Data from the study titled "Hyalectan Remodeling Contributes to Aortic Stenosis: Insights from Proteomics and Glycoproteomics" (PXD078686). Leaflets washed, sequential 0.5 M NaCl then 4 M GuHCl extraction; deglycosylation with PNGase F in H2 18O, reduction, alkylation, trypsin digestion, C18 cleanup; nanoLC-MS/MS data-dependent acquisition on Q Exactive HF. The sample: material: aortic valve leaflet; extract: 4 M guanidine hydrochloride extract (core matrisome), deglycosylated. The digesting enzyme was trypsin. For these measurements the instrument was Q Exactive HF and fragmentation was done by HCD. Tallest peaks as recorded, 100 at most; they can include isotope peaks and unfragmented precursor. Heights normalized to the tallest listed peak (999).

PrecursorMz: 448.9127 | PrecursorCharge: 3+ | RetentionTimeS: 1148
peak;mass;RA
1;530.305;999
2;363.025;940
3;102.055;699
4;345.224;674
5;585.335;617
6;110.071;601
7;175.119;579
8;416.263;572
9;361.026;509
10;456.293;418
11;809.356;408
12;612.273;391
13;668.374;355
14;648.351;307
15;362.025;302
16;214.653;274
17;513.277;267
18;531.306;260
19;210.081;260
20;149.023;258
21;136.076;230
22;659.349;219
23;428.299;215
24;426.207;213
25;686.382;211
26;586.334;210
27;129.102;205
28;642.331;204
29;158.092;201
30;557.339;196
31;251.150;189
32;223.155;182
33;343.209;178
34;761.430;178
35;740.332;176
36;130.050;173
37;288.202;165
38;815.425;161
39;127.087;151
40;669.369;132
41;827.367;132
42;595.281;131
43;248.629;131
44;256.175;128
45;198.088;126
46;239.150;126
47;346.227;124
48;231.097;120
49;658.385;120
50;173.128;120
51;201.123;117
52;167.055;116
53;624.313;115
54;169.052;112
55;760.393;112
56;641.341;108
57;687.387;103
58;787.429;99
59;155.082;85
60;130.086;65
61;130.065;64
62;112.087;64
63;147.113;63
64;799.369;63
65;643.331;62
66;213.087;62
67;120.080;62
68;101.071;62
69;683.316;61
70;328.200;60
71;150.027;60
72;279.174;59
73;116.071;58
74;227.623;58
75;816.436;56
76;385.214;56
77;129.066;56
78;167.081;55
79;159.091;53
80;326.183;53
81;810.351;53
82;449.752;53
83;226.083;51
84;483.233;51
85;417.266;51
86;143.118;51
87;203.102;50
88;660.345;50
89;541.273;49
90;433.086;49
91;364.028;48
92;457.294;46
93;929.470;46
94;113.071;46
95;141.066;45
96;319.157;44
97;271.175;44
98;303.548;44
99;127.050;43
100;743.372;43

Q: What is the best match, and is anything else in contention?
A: VRSLETENAGLR (confidence 0.99)

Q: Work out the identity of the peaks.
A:
- 175.119: y1
- 288.202: y2
- 345.224: y3
- 416.263: y4
- 530.305: y5
- 659.349: y6
- 760.393: y7
- 256.175: b2
- 343.209: b3
- 456.293: b4
- 585.335: b5
- 686.382: b6
- 815.425: b7
- 929.470: b8
- 158.092: y1-NH3
- 271.175: y2-NH3
- 328.200: y3-NH3
- 513.277: y5-NH3
- 641.341: y6-H2O
- 743.372: y7-NH3
- 239.150: b2-NH3
- 120.080: b2-NH3++
- 326.183: b3-NH3
- 668.374: b6-H2O
- 428.299: a4
- 557.339: a5
- 658.385: a6
- 787.429: a7
- 102.055: imm E
- 112.087: imm R-NH3
- 346.227: y3 M+1
- 417.266: y4 M+1
- 457.294: b4 M+1
- 531.306: y5 M+1
- 586.334: b5 M+1
- 687.387: b6 M+1
- 816.436: b7 M+1

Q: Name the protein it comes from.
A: Prelamin-A/C (LMNA, P02545), residues 49 to 60.

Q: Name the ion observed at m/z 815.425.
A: The peak at m/z 815.425 belongs to b7, i.e. the first 7 residues (VRSLETE), charge 1+.